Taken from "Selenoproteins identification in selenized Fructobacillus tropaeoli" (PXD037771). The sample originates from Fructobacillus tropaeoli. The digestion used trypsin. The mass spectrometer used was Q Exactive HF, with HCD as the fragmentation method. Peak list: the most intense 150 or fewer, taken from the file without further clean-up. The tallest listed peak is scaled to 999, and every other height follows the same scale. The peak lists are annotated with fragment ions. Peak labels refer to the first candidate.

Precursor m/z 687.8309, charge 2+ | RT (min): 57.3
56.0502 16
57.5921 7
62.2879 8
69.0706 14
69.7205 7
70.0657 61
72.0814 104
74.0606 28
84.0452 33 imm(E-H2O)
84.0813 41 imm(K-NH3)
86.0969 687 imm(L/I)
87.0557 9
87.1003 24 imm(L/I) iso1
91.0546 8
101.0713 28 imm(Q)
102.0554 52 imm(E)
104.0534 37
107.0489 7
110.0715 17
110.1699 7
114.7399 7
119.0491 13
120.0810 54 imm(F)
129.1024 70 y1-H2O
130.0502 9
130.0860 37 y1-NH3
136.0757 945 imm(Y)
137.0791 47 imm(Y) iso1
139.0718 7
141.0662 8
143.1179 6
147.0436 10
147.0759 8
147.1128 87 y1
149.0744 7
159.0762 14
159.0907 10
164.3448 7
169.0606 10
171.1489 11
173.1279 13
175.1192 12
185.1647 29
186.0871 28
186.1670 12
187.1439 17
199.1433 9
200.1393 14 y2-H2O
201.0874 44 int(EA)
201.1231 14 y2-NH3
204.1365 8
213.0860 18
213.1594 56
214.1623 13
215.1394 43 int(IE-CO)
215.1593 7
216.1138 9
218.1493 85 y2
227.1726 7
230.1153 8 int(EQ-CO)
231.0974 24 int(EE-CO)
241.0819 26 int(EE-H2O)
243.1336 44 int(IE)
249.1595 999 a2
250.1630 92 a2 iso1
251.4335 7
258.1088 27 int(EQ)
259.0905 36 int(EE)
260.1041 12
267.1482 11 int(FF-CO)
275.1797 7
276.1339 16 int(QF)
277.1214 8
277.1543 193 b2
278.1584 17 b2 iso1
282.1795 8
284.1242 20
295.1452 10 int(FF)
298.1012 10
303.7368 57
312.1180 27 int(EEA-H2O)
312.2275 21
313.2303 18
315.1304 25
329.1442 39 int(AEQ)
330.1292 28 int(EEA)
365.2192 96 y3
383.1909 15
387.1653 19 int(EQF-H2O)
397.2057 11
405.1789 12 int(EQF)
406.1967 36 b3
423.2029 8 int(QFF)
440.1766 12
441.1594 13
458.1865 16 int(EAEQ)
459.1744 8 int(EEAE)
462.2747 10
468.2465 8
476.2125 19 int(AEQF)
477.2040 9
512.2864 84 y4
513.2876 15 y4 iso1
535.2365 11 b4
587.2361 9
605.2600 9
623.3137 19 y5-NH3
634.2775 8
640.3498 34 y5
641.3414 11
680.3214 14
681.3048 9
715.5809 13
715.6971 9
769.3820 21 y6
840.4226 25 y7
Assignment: YIEEAEQFFAK, very strong
Chemical formula: C65H91N13O20 | Precursor mass error: -2.2 ppm | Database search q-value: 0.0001 | Organism: Fructobacillus tropaeoli | Residues whose order the peaks leave open: Y1-I2